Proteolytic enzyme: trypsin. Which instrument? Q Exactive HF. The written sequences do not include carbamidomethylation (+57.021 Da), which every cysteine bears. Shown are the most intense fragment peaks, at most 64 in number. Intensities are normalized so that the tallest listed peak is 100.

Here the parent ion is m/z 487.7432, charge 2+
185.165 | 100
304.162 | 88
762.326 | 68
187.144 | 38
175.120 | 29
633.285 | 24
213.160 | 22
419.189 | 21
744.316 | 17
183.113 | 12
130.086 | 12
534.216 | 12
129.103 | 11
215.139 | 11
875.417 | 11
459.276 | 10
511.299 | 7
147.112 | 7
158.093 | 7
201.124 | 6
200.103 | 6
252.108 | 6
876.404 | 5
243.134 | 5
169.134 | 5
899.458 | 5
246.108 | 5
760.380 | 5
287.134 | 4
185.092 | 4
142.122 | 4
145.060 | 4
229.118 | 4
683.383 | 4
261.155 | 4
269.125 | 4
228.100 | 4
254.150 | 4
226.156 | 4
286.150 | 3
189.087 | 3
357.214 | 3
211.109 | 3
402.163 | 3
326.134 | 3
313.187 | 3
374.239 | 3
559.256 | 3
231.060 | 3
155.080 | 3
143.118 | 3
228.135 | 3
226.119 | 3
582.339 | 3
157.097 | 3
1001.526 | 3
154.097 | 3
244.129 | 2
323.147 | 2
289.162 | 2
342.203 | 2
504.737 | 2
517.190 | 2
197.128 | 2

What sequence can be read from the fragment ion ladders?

The neutral mass is 973.472 Da for the 2+ precursor at m/z 487.7432.

y series, C-terminal end first, starting from the mass of water plus a proton (19.018):
y1 175.120: +156.102 = R
y2 304.162: +129.042 = E
y3 419.189: +115.027 = D
y4 534.216: +115.027 = D
y5 633.285: +99.069 = V
y6 762.326: +129.041 = E
y7 875.417: +113.091 = L/I
Last y ion to whole peptide (MH+): 99.06 = V

b series (read from the N-terminus; start 1.007, a proton):
b2 213.160: +212.153 = perhaps L/I + V (order unknown)
b3 342.203: +129.043 = E

The peptide comes out as VIEVDDER, calculated mass 973.472 Da. The masses do not tell L from I, so that choice is not read from the ladders.

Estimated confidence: secure, 99%
Ion assignments: y1 = 175.120, y2 = 304.162, y3 = 419.189, y4 = 534.216, y5 = 633.285, y6 = 762.326, y7 = 875.417, b2 = 213.160, b3 = 342.203, y1-NH3 = 158.093, y2-H2O = 286.150, y2-NH3 = 287.134, y3-NH3 = 402.163, y4-NH3 = 517.190, y6-H2O = 744.316, a2 = 185.165, int EV-CO = 201.124, int EV-H2O = 211.109, int IE-CO = 215.139, int EV = 229.118, int DD = 231.060, int IE = 243.134
Probable co-eluting peptide: SGTLTTSETAHNLK (3+), giving b2 = 145.060, y1 = 147.112, b3 = 246.108, y3 = 374.239, y4 = 511.299, y5 = 582.339, y6 = 683.383, y8 = 899.458